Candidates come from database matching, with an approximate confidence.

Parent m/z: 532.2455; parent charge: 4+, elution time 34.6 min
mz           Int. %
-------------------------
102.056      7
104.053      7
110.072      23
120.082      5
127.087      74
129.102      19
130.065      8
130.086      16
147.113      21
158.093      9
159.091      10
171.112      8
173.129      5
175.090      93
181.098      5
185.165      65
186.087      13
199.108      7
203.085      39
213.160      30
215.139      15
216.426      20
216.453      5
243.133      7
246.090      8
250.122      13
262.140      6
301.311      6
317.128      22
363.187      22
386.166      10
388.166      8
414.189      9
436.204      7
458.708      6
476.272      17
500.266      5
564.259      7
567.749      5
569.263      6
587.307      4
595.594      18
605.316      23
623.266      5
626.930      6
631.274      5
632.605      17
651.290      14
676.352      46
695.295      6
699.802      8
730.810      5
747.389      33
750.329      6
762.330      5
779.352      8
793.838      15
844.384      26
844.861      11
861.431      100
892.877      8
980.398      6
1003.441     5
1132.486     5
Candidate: VLEPTSTHESEHQSGAWCK (confident, 99%)
Modifications: none | Molecular formula: C90H136N26O32S | Calculated monoisotopic mass: 2124.9535 Da | Error: -0.3 ppm | Matched intensity: 28% | Bonds covered: 12 of 18 | Protein match: Adhesion G protein-coupled receptor L1 (Adgrl1, Q80TR1) | Residues: 142-160 | Organism: Mus musculus | Stretches of unproven order: V1-L2, P4-T5, S6-T7, H8-E9, S10-E11, G15-A16
Matched peaks: a2 at 185.165, b2 at 213.160, immonium H at 110.072, y1 at 147.113, y1-H2O at 129.102, y16+++ at 595.594, y1-NH3 at 130.086, y14++ at 793.838, y6 at 651.290, y2 at 250.122, immonium W at 159.091, y7 at 779.352, y12++ at 699.802, y3 at 436.204, immonium E at 102.056, y5 at 564.259, y8++ at 458.708, y10 at 1132.486, y7-NH3 at 762.330

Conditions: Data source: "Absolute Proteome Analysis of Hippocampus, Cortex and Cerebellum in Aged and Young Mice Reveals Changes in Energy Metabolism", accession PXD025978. Organism: Mus musculus. Sample details: strain: C57BL/10J; extract: SDS lysate, MED FASP LysC and trypsin digest. Proteins were cut into peptides with trypsin. Fragmentation: HCD; instrument: Q Exactive HF.